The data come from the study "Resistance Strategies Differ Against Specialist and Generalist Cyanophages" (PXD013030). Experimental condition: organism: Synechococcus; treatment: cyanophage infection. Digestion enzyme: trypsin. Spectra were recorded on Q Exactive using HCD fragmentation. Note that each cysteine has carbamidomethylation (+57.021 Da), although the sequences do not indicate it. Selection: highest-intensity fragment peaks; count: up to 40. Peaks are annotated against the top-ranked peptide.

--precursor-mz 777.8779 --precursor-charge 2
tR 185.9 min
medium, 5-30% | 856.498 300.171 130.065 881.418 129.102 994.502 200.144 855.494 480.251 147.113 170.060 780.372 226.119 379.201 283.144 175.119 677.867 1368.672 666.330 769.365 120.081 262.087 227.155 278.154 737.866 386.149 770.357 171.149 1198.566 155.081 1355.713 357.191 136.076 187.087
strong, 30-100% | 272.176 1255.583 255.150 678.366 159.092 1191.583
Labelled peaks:
y1-H2O	129.102
y1	147.113
immonium W	159.092
internal-GGM[Oxidation]	262.087
a2	272.176
y2	278.154
b2	300.171
b3	357.191
y3	379.201
y4	480.251
y5	666.330
p-NH3++	769.365
y6	780.372
y7	881.418
y8	994.502
y11-CH4SO	1191.583
y10	1198.566
y11	1255.583
y12	1368.672
Candidate: WLGGM[Oxidation]LTNWTTMK
Confidence: 0.99
Molecular formula: C70H107N17O19S2 | Calculated monoisotopic mass: 1553.7371 Da | Order taken from the database: G4-M5